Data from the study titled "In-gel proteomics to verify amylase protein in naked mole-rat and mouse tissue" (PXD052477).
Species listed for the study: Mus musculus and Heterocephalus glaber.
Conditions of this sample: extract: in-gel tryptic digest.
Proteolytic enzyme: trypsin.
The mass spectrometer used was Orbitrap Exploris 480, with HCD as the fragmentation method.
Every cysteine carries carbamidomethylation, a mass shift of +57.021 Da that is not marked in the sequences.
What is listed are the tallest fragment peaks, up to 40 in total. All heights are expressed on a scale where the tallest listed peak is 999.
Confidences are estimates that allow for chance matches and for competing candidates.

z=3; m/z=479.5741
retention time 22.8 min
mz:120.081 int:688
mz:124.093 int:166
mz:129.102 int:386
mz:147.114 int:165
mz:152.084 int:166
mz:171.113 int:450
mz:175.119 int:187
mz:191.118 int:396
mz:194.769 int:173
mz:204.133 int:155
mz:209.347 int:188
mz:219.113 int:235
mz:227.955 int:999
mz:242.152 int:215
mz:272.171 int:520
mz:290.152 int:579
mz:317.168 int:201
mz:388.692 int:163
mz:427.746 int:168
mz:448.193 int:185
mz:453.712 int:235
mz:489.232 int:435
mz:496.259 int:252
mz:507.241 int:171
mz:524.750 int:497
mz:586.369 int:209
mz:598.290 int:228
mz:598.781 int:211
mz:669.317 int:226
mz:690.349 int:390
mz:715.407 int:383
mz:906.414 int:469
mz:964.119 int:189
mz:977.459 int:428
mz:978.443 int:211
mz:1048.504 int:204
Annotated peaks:
| m/z | ion |
|---|---|
| 175.119 | y_1 +R |
| 272.171 | y_2 +P |
| 496.259 | y_4 +SH |
| 317.168 | y_5(2+) +H |
| 690.349 | y_6 +G |
| 906.414 | y_8 +SE |
| 453.712 | y_8(2+) |
| 977.459 | y_9 +A |
| 489.232 | y_9(2+) |
| 1048.504 | y_10 +A |
| 524.750 | y_10(2+) |
| 598.290 | y_11(2+) +F |
| 669.317 | y_13(2+) +AA |
| 171.113 | b_2 +VA |
| 242.152 | b_3 +A |
| 191.118 | internal AF-CO |
| 219.113 | internal AF |
| 290.152 | internal AAF |
| 120.081 | imm. F |
Possible peptides: {"VAAFAASEGHSHPR": "near certain"}
PTMs: none | Chemical formula: C62H93N21O19 | Calculated monoisotopic mass: 1435.6957 Da | Error: +3.3 ppm | Cleavages seen: 11 of 13 | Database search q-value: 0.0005 | Measured neutral mass: 1435.700 Da | Peptide ends: one end was not made by the enzyme | Residues the ladder does not order: S7-E8, S11-H12